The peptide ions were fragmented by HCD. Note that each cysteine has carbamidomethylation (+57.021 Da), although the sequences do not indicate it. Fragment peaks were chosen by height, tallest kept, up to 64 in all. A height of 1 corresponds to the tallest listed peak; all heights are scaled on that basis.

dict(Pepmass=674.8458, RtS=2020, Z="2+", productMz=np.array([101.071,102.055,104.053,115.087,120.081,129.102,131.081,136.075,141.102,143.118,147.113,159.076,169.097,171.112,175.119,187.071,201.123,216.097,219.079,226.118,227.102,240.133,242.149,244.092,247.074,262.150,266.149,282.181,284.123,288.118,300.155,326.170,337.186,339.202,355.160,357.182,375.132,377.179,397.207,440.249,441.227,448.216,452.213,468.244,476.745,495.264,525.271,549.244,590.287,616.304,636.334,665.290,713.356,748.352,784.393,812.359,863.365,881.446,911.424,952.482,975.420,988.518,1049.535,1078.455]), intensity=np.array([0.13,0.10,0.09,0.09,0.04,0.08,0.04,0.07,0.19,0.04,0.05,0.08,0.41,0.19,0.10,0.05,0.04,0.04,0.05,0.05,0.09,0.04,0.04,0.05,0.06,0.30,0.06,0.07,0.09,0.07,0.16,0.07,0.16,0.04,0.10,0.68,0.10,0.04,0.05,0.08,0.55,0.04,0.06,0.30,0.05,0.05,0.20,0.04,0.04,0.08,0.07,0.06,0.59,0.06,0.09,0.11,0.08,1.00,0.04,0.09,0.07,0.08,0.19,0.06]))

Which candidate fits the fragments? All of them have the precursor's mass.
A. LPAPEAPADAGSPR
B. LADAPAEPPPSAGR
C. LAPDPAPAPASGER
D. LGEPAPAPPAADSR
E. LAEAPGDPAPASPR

Answer: D, LGEPAPAPPAADSR.

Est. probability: 0.99
Identified fragments:
m/z 102.055: imm E
m/z 141.102: internal-PA-CO
m/z 143.118: a2+
m/z 159.076: internal-GE-CO
m/z 169.097: internal-PA
m/z 171.112: b2+
m/z 175.119: y1+
m/z 187.071: internal-GE
m/z 227.102: internal-EP
m/z 240.133: internal-APA
m/z 262.150: y2+
m/z 266.149: internal-PAP
m/z 284.123: internal-GEP
m/z 300.155: b3+
m/z 337.186: internal-PAPA
m/z 355.160: internal-GEPA
m/z 357.182: y7++
m/z 377.179: y3+
m/z 397.207: b4+
m/z 440.249: a5+
m/z 441.227: y9++
m/z 448.216: y4+
m/z 452.213: internal-PPAAD
m/z 468.244: b5+
m/z 476.745: y10++
m/z 525.271: y11++
m/z 616.304: y6+
m/z 636.334: b7+
m/z 713.356: y7+
m/z 784.393: y8+
m/z 881.446: y9+
m/z 952.482: y10+
m/z 1049.535: y11+